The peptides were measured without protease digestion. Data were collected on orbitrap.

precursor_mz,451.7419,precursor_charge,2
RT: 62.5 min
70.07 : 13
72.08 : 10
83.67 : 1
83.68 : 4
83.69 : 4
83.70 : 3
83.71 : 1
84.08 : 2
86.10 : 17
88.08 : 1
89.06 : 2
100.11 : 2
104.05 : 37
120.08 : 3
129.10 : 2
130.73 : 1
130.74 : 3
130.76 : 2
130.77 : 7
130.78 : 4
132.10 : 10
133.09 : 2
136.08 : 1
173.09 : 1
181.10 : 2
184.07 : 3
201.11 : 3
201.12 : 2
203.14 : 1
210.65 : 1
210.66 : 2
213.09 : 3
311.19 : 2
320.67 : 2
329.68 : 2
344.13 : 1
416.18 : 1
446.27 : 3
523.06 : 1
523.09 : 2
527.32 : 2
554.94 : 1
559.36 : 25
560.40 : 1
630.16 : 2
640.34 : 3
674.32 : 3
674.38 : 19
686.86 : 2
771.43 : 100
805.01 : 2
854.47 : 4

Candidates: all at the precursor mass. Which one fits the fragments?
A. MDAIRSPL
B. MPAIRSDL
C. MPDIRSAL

C, that is, MPDIRSAL. Series b and y, matched ions: 3 for A, 3 for B and 7 for C.

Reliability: very high
Assigned peaks: 771.43 y7, 104.05 M immonium, 559.36 y5, 674.38 y6, 86.10 L/I immonium, 70.07 P immonium, 132.10 y1, 213.09 internal-PD, 446.27 y4, 201.11 a2, 640.34 internal-PDIRSA, 203.14 y2, 344.13 b3